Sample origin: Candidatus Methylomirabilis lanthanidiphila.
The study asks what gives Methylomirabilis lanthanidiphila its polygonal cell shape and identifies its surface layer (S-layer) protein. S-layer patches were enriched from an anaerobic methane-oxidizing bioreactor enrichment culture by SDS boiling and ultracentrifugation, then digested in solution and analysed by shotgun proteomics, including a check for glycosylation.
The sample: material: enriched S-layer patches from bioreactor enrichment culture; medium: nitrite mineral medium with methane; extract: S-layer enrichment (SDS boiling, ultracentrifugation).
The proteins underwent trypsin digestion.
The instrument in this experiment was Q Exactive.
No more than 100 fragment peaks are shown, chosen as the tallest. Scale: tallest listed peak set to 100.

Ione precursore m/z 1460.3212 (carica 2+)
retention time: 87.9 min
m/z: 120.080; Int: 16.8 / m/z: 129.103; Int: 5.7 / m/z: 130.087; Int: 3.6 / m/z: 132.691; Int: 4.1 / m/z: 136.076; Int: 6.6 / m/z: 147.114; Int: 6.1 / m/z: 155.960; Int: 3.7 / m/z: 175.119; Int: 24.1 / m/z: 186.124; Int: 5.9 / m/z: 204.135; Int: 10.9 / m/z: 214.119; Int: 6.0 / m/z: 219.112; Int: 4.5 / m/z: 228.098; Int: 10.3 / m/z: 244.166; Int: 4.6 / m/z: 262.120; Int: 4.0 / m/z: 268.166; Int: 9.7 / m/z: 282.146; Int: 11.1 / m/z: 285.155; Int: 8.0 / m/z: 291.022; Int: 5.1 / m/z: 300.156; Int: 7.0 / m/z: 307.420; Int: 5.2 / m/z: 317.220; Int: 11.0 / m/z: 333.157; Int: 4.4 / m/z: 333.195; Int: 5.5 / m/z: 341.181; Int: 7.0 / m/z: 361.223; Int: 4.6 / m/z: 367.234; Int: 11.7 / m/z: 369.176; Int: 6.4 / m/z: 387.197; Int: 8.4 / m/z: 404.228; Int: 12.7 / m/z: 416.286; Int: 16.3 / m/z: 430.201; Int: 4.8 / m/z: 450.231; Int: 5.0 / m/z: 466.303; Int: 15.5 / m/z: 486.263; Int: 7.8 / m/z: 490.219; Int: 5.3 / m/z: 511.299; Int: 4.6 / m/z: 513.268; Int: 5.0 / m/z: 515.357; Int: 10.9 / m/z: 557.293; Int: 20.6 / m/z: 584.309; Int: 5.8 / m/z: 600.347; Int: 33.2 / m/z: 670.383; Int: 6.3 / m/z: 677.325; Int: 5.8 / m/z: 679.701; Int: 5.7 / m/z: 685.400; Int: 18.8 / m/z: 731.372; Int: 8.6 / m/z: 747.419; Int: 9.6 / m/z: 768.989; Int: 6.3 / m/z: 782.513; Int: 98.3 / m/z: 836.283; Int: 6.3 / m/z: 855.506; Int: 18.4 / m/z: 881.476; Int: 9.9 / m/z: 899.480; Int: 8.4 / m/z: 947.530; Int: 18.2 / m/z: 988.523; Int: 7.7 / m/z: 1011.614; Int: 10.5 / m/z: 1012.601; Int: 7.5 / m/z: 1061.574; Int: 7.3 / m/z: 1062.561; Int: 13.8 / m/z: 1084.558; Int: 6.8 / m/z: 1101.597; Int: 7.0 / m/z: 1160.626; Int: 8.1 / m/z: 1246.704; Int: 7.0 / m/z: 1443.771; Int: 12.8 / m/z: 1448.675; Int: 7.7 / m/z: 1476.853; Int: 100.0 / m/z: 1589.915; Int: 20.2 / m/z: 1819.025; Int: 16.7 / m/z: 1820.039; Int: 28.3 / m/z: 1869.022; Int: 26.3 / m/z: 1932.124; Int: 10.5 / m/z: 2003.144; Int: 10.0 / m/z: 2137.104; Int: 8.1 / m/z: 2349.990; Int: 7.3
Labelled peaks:
147.114	y1 +K
204.135	y2 +G
317.220	y3 +I
416.286	y4 +V
515.357	y5 +V
782.513	y8 +PGL
1011.614	y11 +GTA
1476.853	y16
1589.915	y17 +L
1819.025	y20 +GTA
1932.124	y21 +L
2003.144	y22 +A
262.120	b3 +FGG
731.372	b8
988.523	b11 +SVA
1101.597	b12 +L
1443.771	b16
129.103	y1-H2O
130.087	y1-NH3
186.124	y2-H2O
899.480	b10-H2O
214.119	internal-GGV
268.166	internal-VAP
282.146	internal-PTT-H2O
285.155	internal-GGVA
300.156	internal-PTT
367.234	internal-PGLV
369.176	internal-TD(-h2o)GI
466.303	internal-PGLVV
557.293	internal-PTTSVA
120.080	immonium F
1820.039	y20 isotope
Candidates: {"FGGVAPTTSVALGTALPTD(-h2o)GIGTAPGLVVIGK": "20%", "FGGVAPTTSVALGTALPT(-h2o)DGIGTAPGLVVIGK": "15%", "none of these": "65%"}
Same sequence; the site is what is uncertain.